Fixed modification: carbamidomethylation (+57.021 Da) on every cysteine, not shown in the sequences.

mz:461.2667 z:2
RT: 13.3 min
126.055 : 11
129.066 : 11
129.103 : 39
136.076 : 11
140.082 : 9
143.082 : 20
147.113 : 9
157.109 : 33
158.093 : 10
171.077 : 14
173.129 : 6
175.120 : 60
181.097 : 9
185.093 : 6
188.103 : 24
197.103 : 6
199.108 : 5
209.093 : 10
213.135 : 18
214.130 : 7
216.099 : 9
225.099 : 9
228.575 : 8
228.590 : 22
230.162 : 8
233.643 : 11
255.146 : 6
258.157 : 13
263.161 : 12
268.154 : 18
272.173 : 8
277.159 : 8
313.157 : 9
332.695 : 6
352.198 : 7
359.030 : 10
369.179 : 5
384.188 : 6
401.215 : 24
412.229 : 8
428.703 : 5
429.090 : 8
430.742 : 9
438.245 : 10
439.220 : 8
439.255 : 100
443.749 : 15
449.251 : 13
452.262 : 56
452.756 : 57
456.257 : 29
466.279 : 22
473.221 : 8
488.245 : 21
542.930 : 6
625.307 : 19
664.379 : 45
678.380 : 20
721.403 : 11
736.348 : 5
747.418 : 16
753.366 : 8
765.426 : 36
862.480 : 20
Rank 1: RTPTPPPR
P(correct): 0.99
Runners-up: none found
Modifications: none
Calculated monoisotopic mass: 920.5192 Da
Precursor mass error: -0.4 ppm
Intensity explained: 45%
Organism: Homo sapiens
Measured neutral mass: 920.519 Da
Assigned peaks:
126.055 : 11 = unknown
129.066 : 11 = unknown
129.103 : 39 = unknown
136.076 : 11 = unknown
140.082 : 9 = unknown
143.082 : 20 = unknown
147.113 : 9 = unknown
157.109 : 33 = y(1)-H2O
158.093 : 10 = y(1)-NH3
171.077 : 14 = unknown
173.129 : 6 = unknown
175.120 : 60 = y(1)
181.097 : 9 = internal TP-H2O
185.093 : 6 = unknown
188.103 : 24 = unknown
197.103 : 6 = unknown
199.108 : 5 = internal TP
209.093 : 10 = unknown
213.135 : 18 = unknown
214.130 : 7 = unknown
216.099 : 9 = unknown
225.099 : 9 = unknown
228.575 : 8 = unknown
228.590 : 22 = unknown
230.162 : 8 = a(2)
233.643 : 11 = y(4)²⁺
255.146 : 6 = y(2)-NH3
258.157 : 13 = b(2)
263.161 : 12 = unknown
268.154 : 18 = b(5)-H2O²⁺
272.173 : 8 = y(2)
277.159 : 8 = b(5)²⁺
313.157 : 9 = unknown
332.695 : 6 = y(6)²⁺
352.198 : 7 = y(3)-NH3
359.030 : 10 = unknown
369.179 : 5 = unknown
384.188 : 6 = unknown
401.215 : 24 = unknown
412.229 : 8 = unknown
428.703 : 5 = unknown
429.090 : 8 = unknown
430.742 : 9 = unknown
438.245 : 10 = b(4)-H2O
439.220 : 8 = unknown
439.255 : 100 = unknown
443.749 : 15 = unknown
449.251 : 13 = y(4)-NH3
452.262 : 56 = p-H2O²⁺
452.756 : 57 = p-NH3²⁺
456.257 : 29 = b(4)
466.279 : 22 = y(4)
473.221 : 8 = unknown
488.245 : 21 = unknown
542.930 : 6 = unknown
625.307 : 19 = unknown
664.379 : 45 = y(6)
678.380 : 20 = unknown
721.403 : 11 = unknown
736.348 : 5 = unknown
747.418 : 16 = b(7)
753.366 : 8 = unknown
765.426 : 36 = y(7)
862.480 : 20 = unknown

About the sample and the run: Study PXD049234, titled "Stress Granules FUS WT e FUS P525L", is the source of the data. Source species: Homo sapiens. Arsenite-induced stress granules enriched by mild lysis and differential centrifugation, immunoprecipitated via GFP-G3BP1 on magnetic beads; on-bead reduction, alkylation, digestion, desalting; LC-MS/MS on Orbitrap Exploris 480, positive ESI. Sample conditions: material: stress granule immunoprecipitate; genotype: FUS P525L; treatment: anti-GFP pull-down (GFP-G3BP1); stress: sodium arsenite 0.5 mM. The protease used was trypsin. Instrument: Orbitrap Exploris 480; fragmentation: HCD.